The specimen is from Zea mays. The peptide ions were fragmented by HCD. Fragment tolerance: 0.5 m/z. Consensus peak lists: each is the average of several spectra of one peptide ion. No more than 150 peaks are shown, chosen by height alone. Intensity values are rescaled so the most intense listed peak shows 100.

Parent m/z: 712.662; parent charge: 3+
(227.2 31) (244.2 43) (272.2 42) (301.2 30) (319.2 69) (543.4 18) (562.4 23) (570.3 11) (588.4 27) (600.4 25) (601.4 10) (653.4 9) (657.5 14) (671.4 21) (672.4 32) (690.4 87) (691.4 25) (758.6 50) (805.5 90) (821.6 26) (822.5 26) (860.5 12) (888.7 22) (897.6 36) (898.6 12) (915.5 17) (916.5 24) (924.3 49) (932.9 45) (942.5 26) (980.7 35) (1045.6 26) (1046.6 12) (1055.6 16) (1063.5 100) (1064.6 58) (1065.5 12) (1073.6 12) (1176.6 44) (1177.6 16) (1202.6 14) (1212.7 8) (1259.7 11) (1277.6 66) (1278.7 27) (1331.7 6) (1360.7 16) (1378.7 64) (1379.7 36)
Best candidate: SALADYHTTIEEDEELSGR
Confidence in the match: confident, 99%
Mods: none
Molecular formula: C89H138N24O37
Calculated monoisotopic mass: 2134.9655 Da
Cleavages seen: 11 of 18
Stretches of unproven order: S1-L3, D5-Y6, E14-L16, S17-R19
Peaks accounted for: a3 244.2 | b3 272.2 | y3-H2O 301.2 | y3 319.2 | y5-H2O 543.4 | b12-H2O++ 657.5 | y6-H2O 672.4 | y6 690.4 | y6 13C 691.4 | y13++ 758.6 | y7 805.5 | y15-H2O++ 888.7 | y15++ 897.6 | y8-H2O 916.5 | y16++ 932.9 | b9-H2O 942.5 | y9-H2O 1045.6 | y9-H2O 13C 1046.6 | b10-H2O 1055.6 | y9 1063.5 | y9 13C 1064.6 | b10 1073.6 | y10 1176.6 | y10 13C 1177.6 | b11 1202.6 | y11-H2O 1259.7 | y11 1277.6 | y11 13C 1278.7 | b12 1331.7 | y12-H2O 1360.7 | y12 1378.7 | y12 13C 1379.7